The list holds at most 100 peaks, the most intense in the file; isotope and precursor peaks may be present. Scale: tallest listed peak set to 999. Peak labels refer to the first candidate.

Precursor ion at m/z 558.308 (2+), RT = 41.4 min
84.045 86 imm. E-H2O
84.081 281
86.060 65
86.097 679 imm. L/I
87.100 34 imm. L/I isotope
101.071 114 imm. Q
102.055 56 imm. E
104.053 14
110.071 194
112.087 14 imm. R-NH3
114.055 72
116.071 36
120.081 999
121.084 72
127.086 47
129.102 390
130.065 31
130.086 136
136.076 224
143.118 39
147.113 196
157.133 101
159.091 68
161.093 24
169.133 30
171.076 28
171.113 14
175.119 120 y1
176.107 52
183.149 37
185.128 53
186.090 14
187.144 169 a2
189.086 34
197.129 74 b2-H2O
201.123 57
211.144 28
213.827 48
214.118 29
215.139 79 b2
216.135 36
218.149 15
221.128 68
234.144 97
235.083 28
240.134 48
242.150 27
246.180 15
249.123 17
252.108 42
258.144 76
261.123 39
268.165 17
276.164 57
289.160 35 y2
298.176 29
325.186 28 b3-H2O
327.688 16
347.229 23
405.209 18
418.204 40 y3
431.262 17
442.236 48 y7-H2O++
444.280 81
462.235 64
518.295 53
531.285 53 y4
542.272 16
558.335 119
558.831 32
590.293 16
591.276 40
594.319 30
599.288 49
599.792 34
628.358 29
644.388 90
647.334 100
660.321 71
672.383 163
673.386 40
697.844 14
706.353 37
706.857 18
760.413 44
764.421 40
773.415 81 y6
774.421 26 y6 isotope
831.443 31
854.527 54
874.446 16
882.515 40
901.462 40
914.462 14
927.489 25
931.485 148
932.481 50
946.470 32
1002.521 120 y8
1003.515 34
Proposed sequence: LTQLEIENR
Estimated probability: 99%
Other contenders: nothing close
PTMs: none | Calculated mass: 1114.5982 Da | Source protein: FGFR1 oncogene partner 2 homolog (DPMN_001201, A0A9D4MI28) | Position in protein: 163-171 | Neutral mass: 1114.601 Da

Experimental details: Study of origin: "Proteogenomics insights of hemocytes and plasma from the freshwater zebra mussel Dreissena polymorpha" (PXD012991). Source organism: Dreissena polymorpha. The protease here was trypsin. The measurements were made on Q Exactive.